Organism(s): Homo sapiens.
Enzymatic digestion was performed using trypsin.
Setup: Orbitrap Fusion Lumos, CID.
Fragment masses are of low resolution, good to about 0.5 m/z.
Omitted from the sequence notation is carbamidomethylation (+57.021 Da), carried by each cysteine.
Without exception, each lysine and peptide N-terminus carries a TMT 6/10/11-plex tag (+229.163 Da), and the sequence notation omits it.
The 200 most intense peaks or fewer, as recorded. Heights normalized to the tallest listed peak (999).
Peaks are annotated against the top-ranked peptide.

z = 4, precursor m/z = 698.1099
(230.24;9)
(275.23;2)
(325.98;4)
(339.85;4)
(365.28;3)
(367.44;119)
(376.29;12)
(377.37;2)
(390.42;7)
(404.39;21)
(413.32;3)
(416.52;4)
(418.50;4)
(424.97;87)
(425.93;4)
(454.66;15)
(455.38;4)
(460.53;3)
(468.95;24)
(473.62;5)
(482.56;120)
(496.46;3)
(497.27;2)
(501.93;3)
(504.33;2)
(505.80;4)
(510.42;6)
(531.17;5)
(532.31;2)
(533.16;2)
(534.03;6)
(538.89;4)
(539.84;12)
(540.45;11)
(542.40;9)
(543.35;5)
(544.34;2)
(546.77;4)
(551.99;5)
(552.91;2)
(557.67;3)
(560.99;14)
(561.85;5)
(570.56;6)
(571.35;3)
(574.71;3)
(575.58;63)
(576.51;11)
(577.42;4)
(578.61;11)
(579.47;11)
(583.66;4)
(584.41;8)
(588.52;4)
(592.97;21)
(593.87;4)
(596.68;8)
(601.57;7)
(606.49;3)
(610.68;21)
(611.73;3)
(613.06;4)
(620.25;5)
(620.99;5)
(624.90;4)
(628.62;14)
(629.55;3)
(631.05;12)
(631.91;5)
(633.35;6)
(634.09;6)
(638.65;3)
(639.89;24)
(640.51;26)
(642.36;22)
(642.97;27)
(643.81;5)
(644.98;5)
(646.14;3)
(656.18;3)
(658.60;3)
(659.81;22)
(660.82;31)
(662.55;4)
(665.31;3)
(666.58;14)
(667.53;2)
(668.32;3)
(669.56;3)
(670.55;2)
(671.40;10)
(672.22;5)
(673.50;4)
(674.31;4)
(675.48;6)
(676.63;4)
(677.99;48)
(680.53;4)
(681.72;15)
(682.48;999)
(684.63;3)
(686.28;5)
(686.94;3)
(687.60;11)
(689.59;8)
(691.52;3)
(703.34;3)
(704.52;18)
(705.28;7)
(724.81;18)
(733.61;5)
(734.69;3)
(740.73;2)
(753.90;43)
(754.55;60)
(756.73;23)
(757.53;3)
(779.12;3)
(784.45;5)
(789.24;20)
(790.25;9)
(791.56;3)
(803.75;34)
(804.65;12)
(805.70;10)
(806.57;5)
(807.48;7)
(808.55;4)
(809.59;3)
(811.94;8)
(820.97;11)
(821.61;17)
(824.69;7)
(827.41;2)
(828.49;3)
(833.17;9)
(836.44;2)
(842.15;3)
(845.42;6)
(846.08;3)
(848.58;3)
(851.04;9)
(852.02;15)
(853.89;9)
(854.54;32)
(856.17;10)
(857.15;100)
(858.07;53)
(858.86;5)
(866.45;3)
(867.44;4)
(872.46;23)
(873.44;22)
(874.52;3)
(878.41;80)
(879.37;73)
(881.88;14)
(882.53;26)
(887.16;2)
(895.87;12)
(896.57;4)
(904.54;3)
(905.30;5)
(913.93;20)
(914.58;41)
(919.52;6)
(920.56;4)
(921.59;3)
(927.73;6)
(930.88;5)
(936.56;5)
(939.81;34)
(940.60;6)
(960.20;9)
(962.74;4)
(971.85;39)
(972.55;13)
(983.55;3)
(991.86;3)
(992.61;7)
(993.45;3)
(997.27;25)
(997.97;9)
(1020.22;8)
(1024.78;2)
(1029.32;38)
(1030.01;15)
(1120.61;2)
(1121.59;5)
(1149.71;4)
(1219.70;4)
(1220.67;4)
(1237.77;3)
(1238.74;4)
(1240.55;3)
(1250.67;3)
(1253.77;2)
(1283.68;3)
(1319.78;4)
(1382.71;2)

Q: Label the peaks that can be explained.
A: 367.44 y2^2+; 424.97 y3^2+; 482.56 y4^2+; 575.58 y6^2+; 639.89 y7^2+; 753.90 y9^2+; 803.75 y10^2+; 404.39 b4^2+; 468.95 b5^2+; 592.97 b7^2+; 642.36 b8^2+; 913.93 b13^2+; 682.48 b9-H2O^2+

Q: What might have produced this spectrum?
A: YREEEM(+15.99)TVVEEADDDKK
Conf.: almost certain, 99%

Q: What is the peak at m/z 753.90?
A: m/z 753.90 is identified as y9^2+, representing the last 9 residues (VEEADDDKK), charge 2+.